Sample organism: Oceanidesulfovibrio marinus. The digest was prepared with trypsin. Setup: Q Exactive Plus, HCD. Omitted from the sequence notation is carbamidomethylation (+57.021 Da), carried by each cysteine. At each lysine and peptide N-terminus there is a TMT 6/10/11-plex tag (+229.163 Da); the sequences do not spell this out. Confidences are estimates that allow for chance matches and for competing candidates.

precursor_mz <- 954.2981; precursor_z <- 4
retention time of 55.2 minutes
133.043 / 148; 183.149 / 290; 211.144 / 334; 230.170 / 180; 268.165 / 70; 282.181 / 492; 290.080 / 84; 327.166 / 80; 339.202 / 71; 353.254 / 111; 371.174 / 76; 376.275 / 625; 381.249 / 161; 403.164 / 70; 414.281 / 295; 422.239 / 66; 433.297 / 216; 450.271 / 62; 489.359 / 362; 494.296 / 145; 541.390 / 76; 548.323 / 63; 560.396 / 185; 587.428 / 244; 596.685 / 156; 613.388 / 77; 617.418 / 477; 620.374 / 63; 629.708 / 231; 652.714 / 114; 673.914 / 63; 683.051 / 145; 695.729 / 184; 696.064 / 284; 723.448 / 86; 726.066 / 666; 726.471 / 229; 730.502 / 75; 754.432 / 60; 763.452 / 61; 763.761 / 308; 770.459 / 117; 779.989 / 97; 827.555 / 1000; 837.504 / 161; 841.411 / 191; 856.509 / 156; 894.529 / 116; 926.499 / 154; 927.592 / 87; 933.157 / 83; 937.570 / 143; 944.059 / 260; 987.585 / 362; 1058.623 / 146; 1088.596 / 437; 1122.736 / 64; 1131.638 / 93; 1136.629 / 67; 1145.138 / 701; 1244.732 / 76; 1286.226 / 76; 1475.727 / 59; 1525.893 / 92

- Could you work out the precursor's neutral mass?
  The neutral mass is 3813.163 Da, from (m/z − 1.00728) × 4.

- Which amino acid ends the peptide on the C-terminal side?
  Lysine, i.e. K.

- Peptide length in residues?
  29 residues in total.

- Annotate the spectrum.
  376.275 y1 +K
489.359 y2 +I
560.396 y3 +A
617.418 y4 +G
730.502 y5 +L
827.555 y6 +P
414.281 y6 2+
987.585 y7 +C
494.296 y7 2+
1058.623 y8 +A
1244.732 y10 +VS
1525.893 y13 +PLA
763.452 y13 2+
587.428 b1 +K
1122.736 b6
673.914 b8 2+ +HS
723.448 b9 2+ +V
779.989 b10 2+ +L
837.504 b11 2+ +D
894.529 b12 2+ +N
596.685 b12 3+
944.059 b13 2+ +V
629.708 b13 3+
683.051 b14 3+ +C
1088.596 b15 2+ +E
726.066 b15 3+
1145.138 b16 2+ +I
763.761 b16 3+
1136.629 b16-NH3 2+
183.149 internal PI-CO
211.144 internal PI
268.165 internal PLG
282.181 internal PLA
290.080 internal CE
339.202 internal PLGA
371.174 internal CPL
381.249 internal PLAV
403.164 internal CEI
133.043 immonium C(cam)
230.170 whole tag

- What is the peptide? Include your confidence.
  KPPIIDHSVLDNVCEIPLAVSACPLGAIK 99%

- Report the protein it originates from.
  Dissimilatory-type sulfite reductase subunit beta (dsrB, A0A6P1ZKV4), residues 209 to 237.

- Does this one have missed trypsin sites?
  Zero.